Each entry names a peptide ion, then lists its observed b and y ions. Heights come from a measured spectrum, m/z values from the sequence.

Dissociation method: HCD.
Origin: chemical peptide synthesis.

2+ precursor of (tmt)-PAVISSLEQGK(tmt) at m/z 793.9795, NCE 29
327.223 3 b1
376.276 22 y1
398.260 65 b2
433.297 39 y2
497.328 100 b3
561.356 42 y3
610.413 69 b4
690.398 31 y4
697.445 25 b5
784.477 24 b6
803.482 17 y5
890.514 29 y6
897.561 12 b7
977.547 64 y7
1026.603 22 b8
1090.631 48 y8
1154.662 10 b9
1189.699 14 y9
1211.683 5 b10
1260.736 7 y10

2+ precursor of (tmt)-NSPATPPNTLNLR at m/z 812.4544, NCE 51
175.119 79 y1
288.203 14 y2
344.213 100 b1
402.246 11 y3
431.245 73 b2
515.330 13 y4
528.298 9 b3
599.335 50 b4
616.378 5 y5
700.383 22 b5
730.421 3 y6
827.473 5 y7
924.526 7 y8

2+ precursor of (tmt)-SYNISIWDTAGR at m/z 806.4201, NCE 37
175.119 24 y1
232.140 6 y2
303.178 8 y3
317.202 30 b1
404.225 100 y4
480.266 15 b2
519.252 8 y5
594.308 48 b3
705.331 11 y6
707.393 25 b4
794.425 41 b5
818.416 6 y7
905.448 20 y8
907.509 25 b6
1018.532 8 y9
1093.588 4 b7
1132.575 10 y10
1208.615 17 b8
1295.638 11 y11
1309.663 2 b9
1380.700 1 b10
1437.721 6 b11